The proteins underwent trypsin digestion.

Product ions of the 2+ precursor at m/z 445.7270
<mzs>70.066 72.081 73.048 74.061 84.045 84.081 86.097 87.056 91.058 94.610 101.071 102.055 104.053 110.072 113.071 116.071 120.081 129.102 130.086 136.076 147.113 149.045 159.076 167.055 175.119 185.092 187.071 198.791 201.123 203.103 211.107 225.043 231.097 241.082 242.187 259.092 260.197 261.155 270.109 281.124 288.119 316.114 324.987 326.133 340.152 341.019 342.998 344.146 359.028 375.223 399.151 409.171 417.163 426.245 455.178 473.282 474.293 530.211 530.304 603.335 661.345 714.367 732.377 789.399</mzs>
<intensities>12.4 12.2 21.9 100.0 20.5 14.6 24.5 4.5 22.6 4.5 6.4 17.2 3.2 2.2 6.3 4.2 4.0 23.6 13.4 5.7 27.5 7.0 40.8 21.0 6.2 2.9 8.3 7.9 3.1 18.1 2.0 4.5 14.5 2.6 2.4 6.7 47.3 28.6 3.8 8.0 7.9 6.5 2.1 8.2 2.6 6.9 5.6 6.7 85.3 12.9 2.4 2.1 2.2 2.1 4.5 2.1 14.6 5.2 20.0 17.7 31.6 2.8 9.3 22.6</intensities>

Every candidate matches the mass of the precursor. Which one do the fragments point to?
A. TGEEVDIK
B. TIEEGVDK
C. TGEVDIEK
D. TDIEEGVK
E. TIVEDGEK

Option A.

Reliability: 0.99
Fragment annotation:
Imm-V: 72.081
a1: 74.061
Imm-E-H2O: 84.045
Imm-K-NH3: 84.081
Imm-L/I: 86.097
Imm-E: 102.055
y1-H2O: 129.102
y1-NH3: 130.086
y1: 147.113
b2: 159.076
int. GE: 187.071
int. EE-CO: 231.097
int. EE-H2O: 241.082
y2-H2O: 242.187
int. EE: 259.092
y2: 260.197
b3-H2O: 270.109
b3: 288.119
int. GEE: 316.114
int. EVD-H2O: 326.133
int. EVD: 344.146
y3: 375.223
b4-H2O: 399.151
b4: 417.163
y4: 474.293
y5: 603.335
y6-H2O: 714.367
y6: 732.377
y7: 789.399